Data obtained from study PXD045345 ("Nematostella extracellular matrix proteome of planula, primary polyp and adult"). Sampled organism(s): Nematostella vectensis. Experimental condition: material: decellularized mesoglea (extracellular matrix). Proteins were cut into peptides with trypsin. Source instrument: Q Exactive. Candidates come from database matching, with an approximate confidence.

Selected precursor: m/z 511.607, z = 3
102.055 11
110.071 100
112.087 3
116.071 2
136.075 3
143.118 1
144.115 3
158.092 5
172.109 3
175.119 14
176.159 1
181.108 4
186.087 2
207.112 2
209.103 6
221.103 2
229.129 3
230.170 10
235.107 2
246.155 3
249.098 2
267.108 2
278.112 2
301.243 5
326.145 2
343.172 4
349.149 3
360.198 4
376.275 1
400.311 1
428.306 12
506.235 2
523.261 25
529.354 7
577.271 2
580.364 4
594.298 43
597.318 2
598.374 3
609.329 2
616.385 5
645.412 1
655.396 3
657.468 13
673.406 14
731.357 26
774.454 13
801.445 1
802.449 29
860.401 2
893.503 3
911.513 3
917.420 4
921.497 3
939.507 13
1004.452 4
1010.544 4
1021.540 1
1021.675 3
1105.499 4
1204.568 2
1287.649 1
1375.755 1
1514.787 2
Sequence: [TMT6plex]-VVTSGEHAYNAR, very high
PTMs: a TMT 6/10/11-plex tag on the N-terminus
Molecular formula: C63[13C]4H106N19[15N]O21
Monoisotopic mass: 1531.7946 Da
Share of listed intensity explained: 90%
Cleavages seen: 11 of 11
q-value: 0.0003
Order not shown by the fragments: none
Peak assignments: 175.119 [y1 +R], 246.155 [y2 +A], 360.198 [y3 +N], 523.261 [y4 +Y], 594.298 [y5 +A], 731.357 [y6 +H], 860.401 [y7 +E], 917.420 [y8 +G], 1004.452 [y9 +S], 1105.499 [y10 +T], 1204.568 [y11 +V], 428.306 [b2 +[TMT6plex]-VV], 529.354 [b3 +T], 616.385 [b4 +S], 673.406 [b5 +G], 802.449 [b6 +E], 939.507 [b7 +H], 1010.544 [b8 +A], 1287.649 [b10 +YN], 158.092 [y1-NH3], 229.129 [y2-NH3], 343.172 [y3-NH3], 506.235 [y4-NH3], 577.271 [y5-NH3], 598.374 [b4-H2O], 655.396 [b5-H2O], 921.497 [b7-H2O], 301.243 [a1], 400.311 [a2], 645.412 [a5], 774.454 [a6], 911.513 [a7], 181.108 [HA-CO internal], 186.087 [NA internal], 207.112 [AY-CO internal], 209.103 [HA internal], 235.107 [AY internal], 249.098 [EH-H2O internal], 267.108 [EH internal], 278.112 [YN internal], 349.149 [AYN internal], 102.055 [E immonium], 110.071 [H immonium], 112.087 [R-NH3 immonium], 136.075 [Y immonium], 230.170 [whole tag]